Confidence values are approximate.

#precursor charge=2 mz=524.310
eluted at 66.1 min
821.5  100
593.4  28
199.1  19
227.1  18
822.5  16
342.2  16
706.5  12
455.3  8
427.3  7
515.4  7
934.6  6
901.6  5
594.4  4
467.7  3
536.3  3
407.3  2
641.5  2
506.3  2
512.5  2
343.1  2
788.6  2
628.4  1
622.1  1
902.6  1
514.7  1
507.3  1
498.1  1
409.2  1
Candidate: LLDLGEFIK
Chance of being right: 99%
PTMs: none
Molecular formula: C50H82N10O14
Share of listed intensity explained: 95%
Backbone bonds with an ion: 7 of 8
Observed mass: 1046.605 Da
Order taken from the database: F7-I8
Ion assignments: 407.3 y(3); 536.3 y(4); 593.4 y(5); 706.5 y(6); 821.5 y(7); 934.6 y(8); 467.7 y(8)++; 227.1 b(2); 342.2 b(3); 455.3 b(4); 641.5 b(6); 901.6 b(8); 199.1 a(2); 427.3 a(4); 515.4 p-H2O++; 594.4 y(5) isotope; 822.5 y(7) isotope; 902.6 b(8) isotope

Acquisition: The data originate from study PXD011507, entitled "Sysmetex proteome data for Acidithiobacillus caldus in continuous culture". The analysed material came from Acidithiobacillus caldus. Experimental condition: strain: DSM 8584; genome: GCF_000175575.2; setting: axenic continuous culture, 38 °C; medium: Mackintosh basal salt medium with 5 mM potassium tetrathionate, pH 2.0. The protein sample was treated with trypsin for digestion. Instrument used: LTQ Orbitrap Elite. Fragmentation used: CID. Fragment masses are of low resolution, good to about 0.5 m/z.